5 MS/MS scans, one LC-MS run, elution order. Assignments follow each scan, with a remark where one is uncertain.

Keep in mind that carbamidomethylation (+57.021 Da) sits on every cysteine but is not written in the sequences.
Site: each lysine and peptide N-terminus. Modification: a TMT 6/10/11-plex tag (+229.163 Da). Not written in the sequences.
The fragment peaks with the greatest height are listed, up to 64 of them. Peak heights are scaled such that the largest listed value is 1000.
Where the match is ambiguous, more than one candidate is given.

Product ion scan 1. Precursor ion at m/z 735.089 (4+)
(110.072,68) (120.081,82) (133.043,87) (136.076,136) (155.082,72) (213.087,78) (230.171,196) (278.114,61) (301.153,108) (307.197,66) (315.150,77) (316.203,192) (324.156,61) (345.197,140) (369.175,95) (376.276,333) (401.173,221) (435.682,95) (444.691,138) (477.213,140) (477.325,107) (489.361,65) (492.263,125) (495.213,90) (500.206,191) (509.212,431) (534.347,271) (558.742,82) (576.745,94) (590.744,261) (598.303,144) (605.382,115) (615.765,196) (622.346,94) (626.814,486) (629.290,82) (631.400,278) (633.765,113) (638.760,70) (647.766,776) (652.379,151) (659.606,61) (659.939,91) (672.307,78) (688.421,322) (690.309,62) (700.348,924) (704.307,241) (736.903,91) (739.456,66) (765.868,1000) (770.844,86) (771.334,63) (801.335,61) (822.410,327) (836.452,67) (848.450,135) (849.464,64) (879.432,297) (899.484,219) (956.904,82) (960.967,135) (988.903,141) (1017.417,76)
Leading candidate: DM[Oxidation]HGDSEYNIMFGPDICGPGTK with a sodium ion in place of a proton (+21.982 Da) (unlocalised) (prob. 85%)
Neutral mass: 2936.327 Da
Peak identities: imm(H) 110.072; imm(F) 120.081; imm(C(cam)) 133.043; imm(Y) 136.076; internal-GP 155.082; tag ion 230.171; internal-YN 278.114; y4-H2O++ 307.197; b3++ 315.150; y4++ 316.203; b1 345.197; y1 376.276; b5++ 401.173; b6-H2O++ 435.682; b6++ 444.691; y2 477.325; b7-H2O++ 500.206; b7++ 509.212; y3 534.347; b8++ 590.744; y9++ 598.303; y10++ 626.814; b3 629.290; y4 631.400; b9-H2O++ 638.760; b9++ 647.766; y5 688.421; y11++ 700.348; b10++ 704.307; y12++ 765.868; b5 801.335; y13++ 822.410; y6 848.450; y14++ 879.432; y15++ 960.967; b15++ 988.903; b7 1017.417

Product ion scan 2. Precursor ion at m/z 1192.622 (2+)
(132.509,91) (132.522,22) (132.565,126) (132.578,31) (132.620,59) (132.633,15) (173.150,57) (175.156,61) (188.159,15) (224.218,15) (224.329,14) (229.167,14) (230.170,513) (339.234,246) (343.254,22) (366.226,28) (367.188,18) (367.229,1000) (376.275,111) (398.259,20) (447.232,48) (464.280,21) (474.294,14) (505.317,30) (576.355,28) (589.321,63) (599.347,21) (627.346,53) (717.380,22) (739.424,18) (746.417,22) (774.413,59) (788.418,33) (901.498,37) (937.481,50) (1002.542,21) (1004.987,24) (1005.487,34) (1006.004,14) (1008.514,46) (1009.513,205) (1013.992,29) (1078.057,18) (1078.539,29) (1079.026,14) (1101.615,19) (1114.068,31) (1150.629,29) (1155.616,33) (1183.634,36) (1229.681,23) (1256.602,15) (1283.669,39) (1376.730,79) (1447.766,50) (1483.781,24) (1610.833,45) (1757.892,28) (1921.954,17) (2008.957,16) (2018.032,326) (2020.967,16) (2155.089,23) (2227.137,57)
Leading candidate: unassigned
Neutral mass: 2383.229 Da

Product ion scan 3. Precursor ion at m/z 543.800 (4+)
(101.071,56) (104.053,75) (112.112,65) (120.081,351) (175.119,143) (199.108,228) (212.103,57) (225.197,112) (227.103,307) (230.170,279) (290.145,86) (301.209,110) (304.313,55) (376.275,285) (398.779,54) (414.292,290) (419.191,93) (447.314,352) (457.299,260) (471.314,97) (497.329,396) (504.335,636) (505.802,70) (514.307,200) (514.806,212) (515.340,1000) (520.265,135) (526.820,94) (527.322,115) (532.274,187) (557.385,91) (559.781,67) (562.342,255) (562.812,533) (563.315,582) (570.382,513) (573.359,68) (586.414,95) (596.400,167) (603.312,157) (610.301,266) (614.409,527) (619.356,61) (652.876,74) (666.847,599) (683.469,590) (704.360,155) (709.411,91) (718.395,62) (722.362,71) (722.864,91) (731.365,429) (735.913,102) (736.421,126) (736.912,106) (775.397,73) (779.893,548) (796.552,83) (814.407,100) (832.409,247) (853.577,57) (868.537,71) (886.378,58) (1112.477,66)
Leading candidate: no reliable match
Neutral mass: 2171.171 Da

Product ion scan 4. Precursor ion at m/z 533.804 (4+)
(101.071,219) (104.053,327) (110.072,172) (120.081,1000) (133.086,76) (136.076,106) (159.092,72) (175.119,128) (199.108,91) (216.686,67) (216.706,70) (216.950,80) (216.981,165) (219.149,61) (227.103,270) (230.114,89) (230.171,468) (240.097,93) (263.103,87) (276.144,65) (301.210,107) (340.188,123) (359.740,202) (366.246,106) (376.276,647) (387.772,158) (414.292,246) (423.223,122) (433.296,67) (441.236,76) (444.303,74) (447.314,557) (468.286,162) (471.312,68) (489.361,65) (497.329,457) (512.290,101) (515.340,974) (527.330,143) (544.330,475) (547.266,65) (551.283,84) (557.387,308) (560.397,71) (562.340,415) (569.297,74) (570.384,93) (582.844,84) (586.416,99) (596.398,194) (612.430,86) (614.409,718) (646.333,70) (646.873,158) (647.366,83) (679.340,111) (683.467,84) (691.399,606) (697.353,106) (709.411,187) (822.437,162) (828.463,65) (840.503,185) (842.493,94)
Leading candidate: no reliable match
Neutral mass: 2131.187 Da

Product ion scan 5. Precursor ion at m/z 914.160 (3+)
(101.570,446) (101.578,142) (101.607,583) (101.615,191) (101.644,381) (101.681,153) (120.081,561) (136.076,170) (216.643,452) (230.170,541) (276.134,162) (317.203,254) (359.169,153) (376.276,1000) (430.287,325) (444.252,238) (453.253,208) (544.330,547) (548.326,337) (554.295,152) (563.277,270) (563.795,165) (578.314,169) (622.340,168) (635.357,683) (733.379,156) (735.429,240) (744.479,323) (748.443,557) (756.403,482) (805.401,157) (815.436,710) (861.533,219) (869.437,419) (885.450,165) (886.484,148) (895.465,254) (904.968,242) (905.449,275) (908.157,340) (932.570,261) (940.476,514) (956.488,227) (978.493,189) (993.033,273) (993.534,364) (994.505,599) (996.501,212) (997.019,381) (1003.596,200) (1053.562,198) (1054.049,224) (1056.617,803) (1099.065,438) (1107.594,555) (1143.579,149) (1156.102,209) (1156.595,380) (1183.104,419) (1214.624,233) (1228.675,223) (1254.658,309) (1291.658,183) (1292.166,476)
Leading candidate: unassigned
Neutral mass: 2739.458 Da

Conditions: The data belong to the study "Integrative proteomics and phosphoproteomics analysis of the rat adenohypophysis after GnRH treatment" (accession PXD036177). Sample organism: Rattus norvegicus. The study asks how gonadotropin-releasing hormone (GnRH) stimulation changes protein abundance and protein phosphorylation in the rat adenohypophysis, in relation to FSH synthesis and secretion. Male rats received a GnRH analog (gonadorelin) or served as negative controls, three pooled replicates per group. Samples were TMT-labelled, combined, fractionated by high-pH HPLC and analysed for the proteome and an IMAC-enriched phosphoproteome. The sample: material: adenohypophysis; multiplexed conditions: negative control and GnRH (gonadorelin) treated. The peptides come from proteins digested with trypsin. Fragmentation: HCD; instrument: Q Exactive HF.